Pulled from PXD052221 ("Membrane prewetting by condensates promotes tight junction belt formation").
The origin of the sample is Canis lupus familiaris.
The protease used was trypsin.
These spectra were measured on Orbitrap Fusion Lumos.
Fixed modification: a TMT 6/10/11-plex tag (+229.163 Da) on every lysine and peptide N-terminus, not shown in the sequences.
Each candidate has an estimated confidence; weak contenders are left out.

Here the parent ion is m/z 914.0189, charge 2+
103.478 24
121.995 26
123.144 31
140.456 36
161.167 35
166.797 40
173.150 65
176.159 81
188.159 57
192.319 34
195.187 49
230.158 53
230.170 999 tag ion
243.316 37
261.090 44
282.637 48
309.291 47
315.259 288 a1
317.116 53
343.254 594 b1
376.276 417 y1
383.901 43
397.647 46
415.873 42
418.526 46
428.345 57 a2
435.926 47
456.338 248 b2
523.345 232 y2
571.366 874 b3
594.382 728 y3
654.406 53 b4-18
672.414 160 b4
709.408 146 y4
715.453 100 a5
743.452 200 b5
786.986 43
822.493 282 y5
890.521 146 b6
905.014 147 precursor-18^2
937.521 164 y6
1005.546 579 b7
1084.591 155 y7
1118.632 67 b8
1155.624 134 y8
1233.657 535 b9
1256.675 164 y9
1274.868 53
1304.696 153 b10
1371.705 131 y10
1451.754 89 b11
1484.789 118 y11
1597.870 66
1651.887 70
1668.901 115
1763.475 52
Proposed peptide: LLDTAFDLDAFK
How sure: 99%
Modifications: only the fixed ones
Calculated monoisotopic mass: 1826.0231 Da
Mass error: +0.1 ppm
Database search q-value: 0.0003
Source protein: 2-oxoglutarate dehydrogenase complex component E1 (OGDH, A0A8C0TID3)
Residues: 1024-1035
Protein's organism: Canis lupus
Order not shown by the fragments: none